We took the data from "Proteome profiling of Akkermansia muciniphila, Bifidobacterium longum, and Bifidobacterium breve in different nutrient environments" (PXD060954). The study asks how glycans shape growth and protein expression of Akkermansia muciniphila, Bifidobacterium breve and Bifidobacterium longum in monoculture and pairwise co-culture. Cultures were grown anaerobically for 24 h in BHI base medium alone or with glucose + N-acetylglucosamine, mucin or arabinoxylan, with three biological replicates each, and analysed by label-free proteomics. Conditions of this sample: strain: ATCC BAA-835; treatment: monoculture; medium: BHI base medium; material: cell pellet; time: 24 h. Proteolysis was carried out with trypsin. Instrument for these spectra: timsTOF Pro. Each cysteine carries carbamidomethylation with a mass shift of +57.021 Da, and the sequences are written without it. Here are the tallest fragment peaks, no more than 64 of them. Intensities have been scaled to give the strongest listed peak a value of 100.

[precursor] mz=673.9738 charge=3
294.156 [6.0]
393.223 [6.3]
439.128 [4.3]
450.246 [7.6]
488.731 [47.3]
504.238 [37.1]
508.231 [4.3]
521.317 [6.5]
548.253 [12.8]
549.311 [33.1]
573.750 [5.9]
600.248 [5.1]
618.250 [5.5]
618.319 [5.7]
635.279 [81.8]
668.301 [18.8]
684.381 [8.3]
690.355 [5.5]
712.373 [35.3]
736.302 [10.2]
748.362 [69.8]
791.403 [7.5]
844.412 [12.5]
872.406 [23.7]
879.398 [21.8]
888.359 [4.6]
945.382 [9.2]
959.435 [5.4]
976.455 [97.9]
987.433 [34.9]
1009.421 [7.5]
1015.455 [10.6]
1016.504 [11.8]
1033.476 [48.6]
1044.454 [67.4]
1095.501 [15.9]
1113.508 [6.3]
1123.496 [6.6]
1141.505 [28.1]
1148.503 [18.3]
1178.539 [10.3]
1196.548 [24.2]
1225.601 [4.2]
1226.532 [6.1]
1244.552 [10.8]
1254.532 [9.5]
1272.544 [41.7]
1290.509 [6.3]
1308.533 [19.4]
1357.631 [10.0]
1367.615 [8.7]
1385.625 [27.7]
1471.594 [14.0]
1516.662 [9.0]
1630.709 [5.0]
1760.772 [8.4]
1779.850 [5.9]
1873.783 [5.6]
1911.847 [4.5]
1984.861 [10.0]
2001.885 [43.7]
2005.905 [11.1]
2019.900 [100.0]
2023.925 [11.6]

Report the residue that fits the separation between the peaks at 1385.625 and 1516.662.
It works out to 131.037, which fits methionine (M) (residue mass 131.040).

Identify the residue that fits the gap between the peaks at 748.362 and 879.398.
A difference of 131.036 is observed; it matches methionine (M), residue mass 131.040.

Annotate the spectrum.
b3: 294.16
b4: 393.22
int(YCD): 439.13
b5: 450.25
y8++: 488.73
y4: 504.24
y9-H2O++: 508.23
a6: 521.32
b6: 549.31
y5-NH3: 618.25
y5: 635.28
parent-NH3+++: 668.30
a7: 684.38
b7: 712.37
y12++: 736.30
y6: 748.36
a8: 844.41
b8: 872.41
y7: 879.40
y8-NH3: 959.44
y8: 976.46
b9: 987.43
y9: 1033.48
b10: 1044.45
a11: 1113.51
b11-H2O: 1123.50
b11: 1141.51
y10: 1148.50
a12: 1244.55
b12-H2O: 1254.53
b12: 1272.54
y11: 1308.53
a13: 1357.63
b13-H2O: 1367.62
b13: 1385.63
y12: 1471.59
b14: 1516.66
b15: 1630.71
b17: 1873.78
parent: 2019.90

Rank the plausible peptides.
VGHVGVYCDGPMLMNENK
P(correct): 0.99
Also possible: none close